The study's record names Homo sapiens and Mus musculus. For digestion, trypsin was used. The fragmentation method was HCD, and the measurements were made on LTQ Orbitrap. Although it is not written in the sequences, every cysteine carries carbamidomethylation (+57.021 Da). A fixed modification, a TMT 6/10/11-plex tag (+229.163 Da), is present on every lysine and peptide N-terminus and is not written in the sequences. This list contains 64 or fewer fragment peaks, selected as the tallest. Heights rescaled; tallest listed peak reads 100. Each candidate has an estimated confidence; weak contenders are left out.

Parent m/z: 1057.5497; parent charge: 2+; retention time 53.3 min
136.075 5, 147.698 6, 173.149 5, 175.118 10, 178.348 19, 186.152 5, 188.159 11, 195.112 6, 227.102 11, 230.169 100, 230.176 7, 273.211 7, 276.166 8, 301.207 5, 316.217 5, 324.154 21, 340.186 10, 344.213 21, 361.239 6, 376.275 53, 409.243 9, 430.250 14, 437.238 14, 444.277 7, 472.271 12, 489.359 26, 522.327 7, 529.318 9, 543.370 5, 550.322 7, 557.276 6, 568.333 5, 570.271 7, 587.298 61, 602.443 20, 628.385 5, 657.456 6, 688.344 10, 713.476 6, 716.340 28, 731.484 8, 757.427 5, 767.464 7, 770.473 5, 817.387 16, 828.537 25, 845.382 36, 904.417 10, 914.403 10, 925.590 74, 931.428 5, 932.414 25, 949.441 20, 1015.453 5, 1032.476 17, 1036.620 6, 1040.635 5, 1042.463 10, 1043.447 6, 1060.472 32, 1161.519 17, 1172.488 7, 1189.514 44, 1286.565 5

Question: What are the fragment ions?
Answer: 195.112 internal PP; 227.102 internal EP; 230.169 cleaved tag; 316.217 a1+; 324.154 internal EPP; 340.186 internal PEL; 344.213 b1+; 376.275 y1+; 437.238 internal PPEL; 444.277 a2+; 472.271 b2+; 489.359 y2+; 550.322 internal PPELL; 570.271 b3-NH3+; 587.298 b3+; 602.443 y3+; 688.344 a4+; 713.476 y4-H2O+; 716.340 b4+; 731.484 y4+; 817.387 a5+; 828.537 y5+; 845.382 b5+; 904.417 a6+; 914.403 b6-H2O+; 925.590 y6+; 932.414 b6+; 1032.476 a7+; 1036.620 y7-H2O+; 1042.463 b7-H2O+; 1043.447 b7-NH3+; 1060.472 b7+; 1161.519 a8+; 1172.488 b8-NH3+; 1189.514 b8+; 1286.565 b9+

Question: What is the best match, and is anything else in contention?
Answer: NQDEESQEPPELLK - very high

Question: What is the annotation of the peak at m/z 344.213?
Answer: The identity of the m/z 344.213 peak is b1+: the first residue (N), charge 1+.

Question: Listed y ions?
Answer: y1, y2, y3, y4, y5 and y6.